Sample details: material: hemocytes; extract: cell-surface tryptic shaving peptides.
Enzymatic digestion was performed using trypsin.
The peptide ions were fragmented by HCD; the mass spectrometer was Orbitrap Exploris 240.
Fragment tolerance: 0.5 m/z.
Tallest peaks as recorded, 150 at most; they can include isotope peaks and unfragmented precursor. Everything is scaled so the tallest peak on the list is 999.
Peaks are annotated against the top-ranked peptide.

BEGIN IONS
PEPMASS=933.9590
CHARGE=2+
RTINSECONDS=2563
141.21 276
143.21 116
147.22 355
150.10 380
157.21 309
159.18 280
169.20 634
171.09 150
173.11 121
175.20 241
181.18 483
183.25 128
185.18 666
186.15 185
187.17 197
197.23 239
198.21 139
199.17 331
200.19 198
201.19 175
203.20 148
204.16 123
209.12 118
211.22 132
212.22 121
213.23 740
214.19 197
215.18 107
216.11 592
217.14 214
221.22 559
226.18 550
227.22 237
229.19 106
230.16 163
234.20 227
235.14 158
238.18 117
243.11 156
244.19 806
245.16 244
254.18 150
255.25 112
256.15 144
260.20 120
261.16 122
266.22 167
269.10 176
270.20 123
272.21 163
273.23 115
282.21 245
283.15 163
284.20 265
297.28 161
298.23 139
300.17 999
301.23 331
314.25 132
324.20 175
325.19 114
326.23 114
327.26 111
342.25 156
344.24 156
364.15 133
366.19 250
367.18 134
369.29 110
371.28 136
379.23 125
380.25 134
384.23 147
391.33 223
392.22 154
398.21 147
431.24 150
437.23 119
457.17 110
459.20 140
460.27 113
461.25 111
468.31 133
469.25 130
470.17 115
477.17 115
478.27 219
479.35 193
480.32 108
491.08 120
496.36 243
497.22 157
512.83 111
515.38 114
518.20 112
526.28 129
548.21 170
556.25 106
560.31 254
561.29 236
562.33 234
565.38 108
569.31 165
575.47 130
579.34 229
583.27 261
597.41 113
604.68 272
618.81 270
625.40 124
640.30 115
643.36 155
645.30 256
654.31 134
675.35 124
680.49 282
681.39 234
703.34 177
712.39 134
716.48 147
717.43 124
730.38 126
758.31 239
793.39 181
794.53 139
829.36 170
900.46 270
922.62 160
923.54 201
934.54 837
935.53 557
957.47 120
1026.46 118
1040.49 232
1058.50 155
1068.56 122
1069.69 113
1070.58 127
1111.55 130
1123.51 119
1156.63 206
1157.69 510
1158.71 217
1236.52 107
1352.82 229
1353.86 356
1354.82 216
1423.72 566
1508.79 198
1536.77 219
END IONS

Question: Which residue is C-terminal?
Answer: The residue is lysine (K).

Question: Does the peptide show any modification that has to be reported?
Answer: No reportable modification.

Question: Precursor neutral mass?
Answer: Mass (neutral) 1865.903 Da, computed as (m/z − 1.00728) × 2.

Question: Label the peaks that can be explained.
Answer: 147.22 y1, 244.19 y2, 391.33 y3, 478.27 y4, 579.34 y5, 680.49 y6, 793.39 y7, 922.62 y8, 1156.63 y10, 1352.82 y12, 216.11 b2, 515.38 b5, 226.18 y2-H2O, 199.17 b2-NH3

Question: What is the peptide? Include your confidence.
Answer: SQPDSPVSFEITTSFPK, 0.99

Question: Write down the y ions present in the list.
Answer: y1, y2, y3, y4, y5, y6, y7, y8, y10 and y12.

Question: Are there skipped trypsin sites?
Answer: Count: 0.

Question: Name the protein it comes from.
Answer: FAS-associated factor 2 (LOC412414, A0A7M7GTX4), residues 388 to 404.

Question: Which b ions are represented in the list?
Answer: b2 and b5.